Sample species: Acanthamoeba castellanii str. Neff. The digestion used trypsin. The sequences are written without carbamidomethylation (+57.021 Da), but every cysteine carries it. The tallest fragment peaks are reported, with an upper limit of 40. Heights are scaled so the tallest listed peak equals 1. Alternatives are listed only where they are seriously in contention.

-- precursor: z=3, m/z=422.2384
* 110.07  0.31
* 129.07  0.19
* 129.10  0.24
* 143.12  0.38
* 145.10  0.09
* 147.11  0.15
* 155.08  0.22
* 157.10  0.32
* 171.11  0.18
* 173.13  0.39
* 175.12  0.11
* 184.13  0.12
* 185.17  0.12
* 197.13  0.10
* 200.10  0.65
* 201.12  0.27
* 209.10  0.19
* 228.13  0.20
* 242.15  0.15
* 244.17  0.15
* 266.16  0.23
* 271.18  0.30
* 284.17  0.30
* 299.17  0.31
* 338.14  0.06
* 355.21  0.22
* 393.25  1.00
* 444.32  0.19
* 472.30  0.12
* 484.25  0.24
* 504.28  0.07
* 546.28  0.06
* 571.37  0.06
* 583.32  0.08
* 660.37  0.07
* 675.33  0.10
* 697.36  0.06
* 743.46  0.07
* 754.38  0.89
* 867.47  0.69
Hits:
- VGAAVLGNVEAHK (0.99)
Elemental formula: C55H93N17O17
Calculated mass: 1263.6935 Da
Matched intensity: 66%
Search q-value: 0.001
Order taken from the database: V1-G2
Fragment matches:
754.38	y7
867.47	y8
200.10	internal GAA
143.12	internal AV-CO
157.10	b2
299.17	b4
110.07	immonium H
284.17	y2
271.18	a4
129.10	a2
484.25	y4
266.16	y2-H2O
355.21	y3
228.13	b3
129.07	internal GA
209.10	internal AH
171.11	internal AV
147.11	y1
242.15	internal AAV
583.32	y5
338.14	internal EAH
697.36	y6